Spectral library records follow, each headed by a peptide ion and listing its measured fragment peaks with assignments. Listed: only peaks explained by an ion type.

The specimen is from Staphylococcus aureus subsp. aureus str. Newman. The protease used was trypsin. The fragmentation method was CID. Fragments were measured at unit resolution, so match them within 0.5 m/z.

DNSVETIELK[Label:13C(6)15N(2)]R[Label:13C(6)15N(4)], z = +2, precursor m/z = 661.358
230.1	8	b2
299.0	19	b3-H2O
317.1	4	b3
321.3	6	y2
398.2	11	b4-H2O
416.3	4	b4
434.4	15	y3
453.8	4	y7^2+
503.3	14	y8^2+
545.3	6	b5
546.7	31	y9^2+
563.4	29	y4
564.5	3	y4 isotope
603.9	69	y10^2+
629.3	4	b6-NH3
652.3	44	precursor-H2O^2+
676.5	20	y5
677.5	4	y5 isotope
741.4	4	b7-H2O
777.6	46	y6
778.5	7	y6 isotope
870.5	4	b8-H2O
888.5	12	b8 or y7-H2O
906.6	100	y7
907.6	10	y7 isotope
1005.7	20	y8
1092.7	8	y9
Estimated confidence: 0.99

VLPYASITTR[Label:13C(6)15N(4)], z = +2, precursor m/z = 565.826
459.7	100	y8^2+
500.4	1	y4
544.3	2	b5
587.4	2	y5
918.5	17	y8
Estimated confidence: 0.99

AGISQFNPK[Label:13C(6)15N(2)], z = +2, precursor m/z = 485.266
242.1	7	b3
252.2	11	y2
329.1	7	b4
366.3	17	y3
421.2	33	y7^2+
439.3	6	b5-H2O
457.3	16	b5
476.1	69	precursor-H2O^2+
513.3	59	y4
586.3	6	b6-H2O
587.3	6	b6-NH3
604.3	11	b6
624.4	5	y5-NH3
700.5	5	b7-H2O
701.4	10	b7-NH3
718.4	16	b7
728.4	100	y6
841.6	4	y7
Estimated confidence: 0.99

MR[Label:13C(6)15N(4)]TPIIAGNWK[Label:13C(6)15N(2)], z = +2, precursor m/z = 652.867
281.1	6	b2-NH3
298.2	7	b2
341.2	18	y2
399.3	5	b3
438.4	5	y3-NH3
455.4	6	y3
495.4	8	y4-NH3 or y9-H2O^2+
512.4	21	y4
576.0	14	b10^2+
581.5	11	a5
583.4	43	y5
584.4	7	y5 isotope
609.4	32	b5
643.8	100	precursor-H2O^2+
694.5	16	a6
696.5	22	y6
722.5	63	b6
723.5	7	b6 isotope
765.6	13	a7
793.6	39	b7
794.6	7	b7 isotope
850.6	21	b8
888.6	5	y8-H2O
906.6	22	y8
964.6	71	b9
965.6	18	b9 isotope
1007.7	22	y9
1008.8	6	y9 isotope
1150.7	35	b10
1151.7	8	b10 isotope
Estimated confidence: 0.99

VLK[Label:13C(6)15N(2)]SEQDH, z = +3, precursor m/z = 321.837
185.1	15	a2
213.2	4	b2
367.3	5	y6-H2O^2+
376.2	45	y6^2+
423.9	6	y7-H2O^2+
432.8	100	y7^2+
615.3	3	y5
Estimated confidence: 0.99